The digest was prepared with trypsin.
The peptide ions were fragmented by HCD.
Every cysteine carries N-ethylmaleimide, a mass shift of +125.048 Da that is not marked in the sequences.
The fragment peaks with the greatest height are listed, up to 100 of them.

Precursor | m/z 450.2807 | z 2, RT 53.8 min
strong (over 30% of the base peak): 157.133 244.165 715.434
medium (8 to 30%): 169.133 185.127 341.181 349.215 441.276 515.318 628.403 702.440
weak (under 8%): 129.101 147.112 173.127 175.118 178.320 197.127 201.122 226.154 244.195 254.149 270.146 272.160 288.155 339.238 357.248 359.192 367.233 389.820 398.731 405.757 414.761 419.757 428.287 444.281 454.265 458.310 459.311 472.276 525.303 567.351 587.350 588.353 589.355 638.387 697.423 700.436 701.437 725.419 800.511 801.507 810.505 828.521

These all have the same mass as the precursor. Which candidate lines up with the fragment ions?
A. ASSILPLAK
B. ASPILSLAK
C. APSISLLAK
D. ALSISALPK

D - ALSISALPK.

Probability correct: 0.99
Fragment assignments: {"y1-H2O": 129.101, "y1": 147.112, "a2": 157.133, "internal LS-CO": 173.127, "b2": 185.127, "internal LS": 201.122, "y2-H2O": 226.154, "y2": 244.165, "b3-H2O": 254.149, "internal SIS-H2O": 270.146, "b3": 272.160, "internal SIS": 288.155, "y3-H2O": 339.238, "y7-H2O++": 349.215, "y3": 357.248, "internal SISA": 359.192, "b4-H2O": 367.233, "y8-H2O++": 405.757, "y8++": 414.761, "y4": 428.287, "precursor-H2O++": 441.276, "a5": 444.281, "b5-H2O": 454.265, "b5": 472.276, "y5": 515.318, "b6-H2O": 525.303, "y6": 628.403, "b7-H2O": 638.387, "y7-H2O": 697.423, "y7": 715.434, "y8-H2O": 810.505, "y8": 828.521}